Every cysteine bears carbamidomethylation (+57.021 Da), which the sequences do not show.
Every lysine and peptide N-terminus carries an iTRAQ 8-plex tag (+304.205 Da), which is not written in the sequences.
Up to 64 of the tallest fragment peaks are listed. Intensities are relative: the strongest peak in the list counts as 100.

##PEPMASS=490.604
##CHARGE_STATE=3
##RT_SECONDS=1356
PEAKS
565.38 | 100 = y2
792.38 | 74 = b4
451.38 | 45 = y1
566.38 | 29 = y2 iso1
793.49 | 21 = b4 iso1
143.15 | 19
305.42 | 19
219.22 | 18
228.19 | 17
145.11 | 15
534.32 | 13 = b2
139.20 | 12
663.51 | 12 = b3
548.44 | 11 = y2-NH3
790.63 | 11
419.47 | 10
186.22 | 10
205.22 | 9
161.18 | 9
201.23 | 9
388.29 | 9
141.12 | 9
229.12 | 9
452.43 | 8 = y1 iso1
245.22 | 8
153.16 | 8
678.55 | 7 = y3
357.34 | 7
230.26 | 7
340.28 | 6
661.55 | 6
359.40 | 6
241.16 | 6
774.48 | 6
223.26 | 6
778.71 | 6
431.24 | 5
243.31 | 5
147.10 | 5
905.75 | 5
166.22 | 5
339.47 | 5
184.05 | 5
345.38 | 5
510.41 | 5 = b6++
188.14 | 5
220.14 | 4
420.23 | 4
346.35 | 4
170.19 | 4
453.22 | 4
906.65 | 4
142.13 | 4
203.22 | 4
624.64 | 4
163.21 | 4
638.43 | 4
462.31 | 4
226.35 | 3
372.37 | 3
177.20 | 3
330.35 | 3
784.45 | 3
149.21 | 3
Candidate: NDEELNK (fairly high, 85%)
PTMs: only the fixed ones
Formula: C48[13C]14H104N16[15N]2O22
Share of listed intensity explained: 47%
Precursor neutral mass: 1468.790 Da
Residues whose order the peaks leave open: N1-D2

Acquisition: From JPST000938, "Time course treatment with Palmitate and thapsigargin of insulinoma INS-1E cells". The specimen is from Rattus rattus. Conditions of this sample: material: INS-1E insulinoma cells; strain: INS-1E. Protein cleavage by trypsin. The instrument was LTQ Orbitrap Velos, and the fragmentation method was CID. Expect fragment mass errors of up to 0.5 m/z.